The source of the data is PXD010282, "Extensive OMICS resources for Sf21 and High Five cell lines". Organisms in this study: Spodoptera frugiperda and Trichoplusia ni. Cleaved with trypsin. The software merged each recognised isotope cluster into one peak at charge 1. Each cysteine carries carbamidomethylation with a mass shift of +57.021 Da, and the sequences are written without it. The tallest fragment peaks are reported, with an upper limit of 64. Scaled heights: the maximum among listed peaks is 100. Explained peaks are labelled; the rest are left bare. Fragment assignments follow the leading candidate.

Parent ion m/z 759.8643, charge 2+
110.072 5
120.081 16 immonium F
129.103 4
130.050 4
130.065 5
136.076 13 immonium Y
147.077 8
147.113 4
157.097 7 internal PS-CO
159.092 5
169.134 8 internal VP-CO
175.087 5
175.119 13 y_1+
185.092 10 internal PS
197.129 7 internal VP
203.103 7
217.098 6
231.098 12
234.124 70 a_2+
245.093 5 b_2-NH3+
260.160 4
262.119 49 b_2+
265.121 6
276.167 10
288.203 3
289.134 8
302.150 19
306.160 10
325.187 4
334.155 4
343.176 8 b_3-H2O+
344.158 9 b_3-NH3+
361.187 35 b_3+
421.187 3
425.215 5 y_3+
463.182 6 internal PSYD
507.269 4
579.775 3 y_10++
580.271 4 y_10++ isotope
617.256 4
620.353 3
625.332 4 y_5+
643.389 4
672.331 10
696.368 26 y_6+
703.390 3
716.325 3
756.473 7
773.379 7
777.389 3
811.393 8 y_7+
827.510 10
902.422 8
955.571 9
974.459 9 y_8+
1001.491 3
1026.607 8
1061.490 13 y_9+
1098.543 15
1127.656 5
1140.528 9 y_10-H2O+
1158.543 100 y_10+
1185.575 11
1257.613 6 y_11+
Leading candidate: NFVPSYDATVYSR
Confidence in the match: confident, 99%
Not ruled out: none close
Molecular formula: C69H99N17O22
Calculated mass: 1517.7151 Da
Cleavages seen: 9 of 12
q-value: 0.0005